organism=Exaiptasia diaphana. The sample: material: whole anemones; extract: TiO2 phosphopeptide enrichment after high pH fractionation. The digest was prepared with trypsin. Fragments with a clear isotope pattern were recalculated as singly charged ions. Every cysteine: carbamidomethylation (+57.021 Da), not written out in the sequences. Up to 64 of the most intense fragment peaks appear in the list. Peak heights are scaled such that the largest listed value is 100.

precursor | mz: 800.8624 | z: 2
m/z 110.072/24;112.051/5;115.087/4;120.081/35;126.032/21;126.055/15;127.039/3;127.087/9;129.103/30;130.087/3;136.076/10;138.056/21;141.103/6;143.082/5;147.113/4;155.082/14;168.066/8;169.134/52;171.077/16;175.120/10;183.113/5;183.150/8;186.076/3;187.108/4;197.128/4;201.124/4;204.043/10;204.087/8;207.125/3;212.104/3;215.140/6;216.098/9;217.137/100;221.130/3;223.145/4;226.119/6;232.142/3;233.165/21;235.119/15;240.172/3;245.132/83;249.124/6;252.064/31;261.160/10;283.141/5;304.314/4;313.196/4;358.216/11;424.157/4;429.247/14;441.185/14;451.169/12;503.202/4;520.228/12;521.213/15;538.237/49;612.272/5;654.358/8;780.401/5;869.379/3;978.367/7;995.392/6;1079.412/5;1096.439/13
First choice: IMLFTNNDNPHGNN
Conf.: 90%
Alternatives: none found
Calculated mass: 1599.7100 Da; Mass error: +0.2 ppm; Share of listed intensity explained: 51%; Bond coverage: 6 of 13; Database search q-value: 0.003; Measured neutral mass: 1599.710 Da; Order taken from the database: I1-M2, N6-N9, H11-N14
Fragment assignments:
ion	m/z
imm H	110.072
imm F	120.081
internal-PH-CO	207.125
internal-NP	212.104
internal-TN	216.098
a(2)	217.137
internal-FT-CO	221.130
internal-LF-CO	233.165
internal-PH	235.119
b(2)	245.132
internal-FT	249.124
internal-LF	261.160
b(3)	358.216
y(4)-NH3	424.157
y(4)	441.185
y(5)-NH3	521.213
y(5)	538.237
y(9)-NH3	978.367
y(9)	995.392
y(10)-NH3	1079.412
y(10)	1096.439